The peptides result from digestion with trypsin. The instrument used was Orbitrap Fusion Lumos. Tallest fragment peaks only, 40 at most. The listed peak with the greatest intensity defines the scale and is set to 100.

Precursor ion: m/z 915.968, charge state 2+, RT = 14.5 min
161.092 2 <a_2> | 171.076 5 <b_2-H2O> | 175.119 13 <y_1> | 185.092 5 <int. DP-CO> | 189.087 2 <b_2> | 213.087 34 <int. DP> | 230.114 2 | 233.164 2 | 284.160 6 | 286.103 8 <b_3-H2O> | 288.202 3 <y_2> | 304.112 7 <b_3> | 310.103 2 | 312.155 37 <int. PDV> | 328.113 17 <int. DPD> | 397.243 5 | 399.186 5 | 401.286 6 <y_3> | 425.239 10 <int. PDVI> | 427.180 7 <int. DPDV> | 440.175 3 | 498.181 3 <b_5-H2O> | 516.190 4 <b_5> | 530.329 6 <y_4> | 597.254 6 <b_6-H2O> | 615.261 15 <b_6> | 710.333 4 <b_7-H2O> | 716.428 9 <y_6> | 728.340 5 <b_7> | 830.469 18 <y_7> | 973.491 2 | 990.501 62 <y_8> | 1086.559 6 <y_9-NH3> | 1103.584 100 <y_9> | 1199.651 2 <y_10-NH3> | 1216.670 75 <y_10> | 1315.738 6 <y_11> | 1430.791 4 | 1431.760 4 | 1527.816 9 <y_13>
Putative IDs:
- TSDPDVILC(+57.02)NSVELIR - 0.99
Modifications: carbamidomethylation on C9 | Calculated mass: 1829.9193 Da | Share of listed intensity explained: 93% | Backbone bonds with an ion: 12 of 15 | Observed mass: 1829.921 Da | Order not fixed by the main ion series: T1-S2, P4-D5, S11-V12